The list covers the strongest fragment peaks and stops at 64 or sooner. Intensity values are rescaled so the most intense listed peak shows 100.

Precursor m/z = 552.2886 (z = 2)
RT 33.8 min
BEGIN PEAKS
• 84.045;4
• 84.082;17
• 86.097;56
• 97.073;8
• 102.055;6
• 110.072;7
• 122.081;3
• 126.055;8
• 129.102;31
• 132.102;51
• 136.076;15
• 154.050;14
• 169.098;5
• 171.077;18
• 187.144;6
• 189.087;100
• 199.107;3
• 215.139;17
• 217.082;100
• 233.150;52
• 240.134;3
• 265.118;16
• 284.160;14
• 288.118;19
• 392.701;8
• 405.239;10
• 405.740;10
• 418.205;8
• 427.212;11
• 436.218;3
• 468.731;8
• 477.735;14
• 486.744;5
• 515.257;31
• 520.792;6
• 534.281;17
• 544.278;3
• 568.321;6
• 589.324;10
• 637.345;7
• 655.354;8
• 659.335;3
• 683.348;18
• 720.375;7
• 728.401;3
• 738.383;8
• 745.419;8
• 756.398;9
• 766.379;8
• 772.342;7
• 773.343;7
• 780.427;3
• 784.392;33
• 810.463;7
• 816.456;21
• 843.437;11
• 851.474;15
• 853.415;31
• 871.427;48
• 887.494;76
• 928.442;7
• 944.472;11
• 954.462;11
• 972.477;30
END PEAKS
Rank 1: SEAARPATSTL
ID confidence: 0.99
Mods: none
Calculated monoisotopic mass: 1102.5619 Da
Precursor error: +0.7 ppm
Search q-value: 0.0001
Protein match: Eukaryotic translation initiation factor 4 gamma 1 (EIF4G1, Q04637)
Location: 1110-1120
Species: Homo sapiens
Observed mass: 1102.563 Da
Fragment annotation:
- immonium E-H2O, 84.045
- immonium L/I, 86.097
- immonium E, 102.055
- y_1, 132.102
- internal PA, 169.098
- a_2, 189.087
- y_2-H2O, 215.139
- b_2, 217.082
- y_2, 233.150
- b_3, 288.118
- b_8^2, 392.701
- b_9-H2O^2, 427.212
- b_9^2, 436.218
- b_10-H2O^2, 477.735
- b_10^2, 486.744
- b_5, 515.257
- y_6, 589.324
- a_7, 655.354
- b_7, 683.348
- y_7, 745.419
- a_8, 756.398
- b_8-H2O, 766.379
- b_8, 784.392
- y_8, 816.456
- a_9, 843.437
- b_9-H2O, 853.415
- b_9, 871.427
- y_9, 887.494
- b_10-H2O, 954.462
- b_10, 972.477

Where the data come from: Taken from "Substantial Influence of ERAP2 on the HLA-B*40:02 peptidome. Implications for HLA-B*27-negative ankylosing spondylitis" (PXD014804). The sample was taken from Homo sapiens. Conditions of this sample: strain: HMy2.C1R transfected with HLA-B*40:02; material: B lymphoblastoid cells; extract: HLA class I-bound peptides (W6/32 immunoaffinity, acid elution). Keep in mind that nobody digested this sample with a protease before measuring it. Setup: Q Exactive, HCD.